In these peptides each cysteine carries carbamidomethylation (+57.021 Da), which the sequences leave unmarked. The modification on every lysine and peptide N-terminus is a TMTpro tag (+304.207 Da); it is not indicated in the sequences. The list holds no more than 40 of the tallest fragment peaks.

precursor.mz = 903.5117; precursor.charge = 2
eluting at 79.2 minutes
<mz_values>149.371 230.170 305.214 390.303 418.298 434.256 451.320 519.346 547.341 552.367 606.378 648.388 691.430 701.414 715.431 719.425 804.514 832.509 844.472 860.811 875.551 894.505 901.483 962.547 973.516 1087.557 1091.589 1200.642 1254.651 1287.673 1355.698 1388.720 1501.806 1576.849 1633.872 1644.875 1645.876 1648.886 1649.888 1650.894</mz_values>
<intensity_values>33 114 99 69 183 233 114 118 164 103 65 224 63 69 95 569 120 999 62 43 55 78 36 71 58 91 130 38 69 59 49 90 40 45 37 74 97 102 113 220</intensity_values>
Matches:
  LTSLNEEYTK	firm
PTMs: only the fixed ones; Theoretical neutral mass: 1805.0068 Da; Mass error: +1.1 ppm; Bonds covered: 9 of 9; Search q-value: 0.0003; Taxon: Homo sapiens; Neutral mass: 1805.009 Da; Order not fixed by the main ion series: none
Assignments: 305.21 intact tag | 390.30 a1 | 418.30 b1 | 451.32 y1 | 519.35 b2 | 552.37 y2 | 606.38 b3 | 715.43 y3 | 844.47 y4 | 894.51 p-H2O++ | 962.55 b6 | 973.52 y5 | 1087.56 y6 | 1091.59 b7 | 1200.64 y7 | 1254.65 b8 | 1287.67 y8 | 1355.70 b9 | 1388.72 y9

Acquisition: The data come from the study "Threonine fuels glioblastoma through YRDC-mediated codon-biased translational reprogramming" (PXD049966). The sample was obtained from Homo sapiens. Digestion of the proteins employed trypsin. Fragmentation: HCD; instrument: Orbitrap Fusion Lumos.